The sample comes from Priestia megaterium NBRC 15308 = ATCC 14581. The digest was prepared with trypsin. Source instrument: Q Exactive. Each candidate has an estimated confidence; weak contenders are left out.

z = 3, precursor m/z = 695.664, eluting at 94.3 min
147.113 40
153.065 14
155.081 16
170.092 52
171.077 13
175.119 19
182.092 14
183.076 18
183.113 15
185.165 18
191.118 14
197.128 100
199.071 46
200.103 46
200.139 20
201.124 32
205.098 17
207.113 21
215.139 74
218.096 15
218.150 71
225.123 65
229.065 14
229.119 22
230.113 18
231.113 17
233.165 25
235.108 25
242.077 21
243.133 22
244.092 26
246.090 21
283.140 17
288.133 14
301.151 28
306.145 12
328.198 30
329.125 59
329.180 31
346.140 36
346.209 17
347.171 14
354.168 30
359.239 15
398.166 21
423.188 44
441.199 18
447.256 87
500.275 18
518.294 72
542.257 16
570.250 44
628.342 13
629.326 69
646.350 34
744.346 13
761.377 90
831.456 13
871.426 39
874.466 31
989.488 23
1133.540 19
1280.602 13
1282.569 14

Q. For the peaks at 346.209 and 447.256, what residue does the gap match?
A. The peaks are 101.047 apart, matching threonine (T) with residue mass 101.048.

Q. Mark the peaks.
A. y_1 147.113, internal AQ 200.103, y_2-H2O 200.139, y_2-NH3 201.124, internal FG 205.098, internal SF-CO 207.113, a_2 215.139, y_2 218.150, b_2-H2O 225.123, internal DL 229.119, internal TQ 230.113, internal SF 235.108, b_2 243.133, internal DQ 244.092, internal QAT-H2O 283.140, internal SFA-H2O 288.133, internal QAT 301.151, internal SFA 306.145, y_3-H2O 328.198, y_3-NH3 329.180, y_3 346.209, internal FAQ 347.171, b_3-H2O 354.168, b_4-H2O 441.199, y_4 447.256, y_5 518.294, y_6-H2O 628.342, y_6-NH3 629.326, y_6 646.350, y_7-NH3 744.346, y_7 761.377, y_8 874.466, y_9 989.488, y_11 1133.540, y_12 1280.602

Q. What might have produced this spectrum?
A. ELESFAQFGSDLDQATQAK - secure, 99%

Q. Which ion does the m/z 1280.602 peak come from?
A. The annotation at m/z 1280.602 is y_12, which stands for the last 12 residues (FGSDLDQATQAK), charge 1+.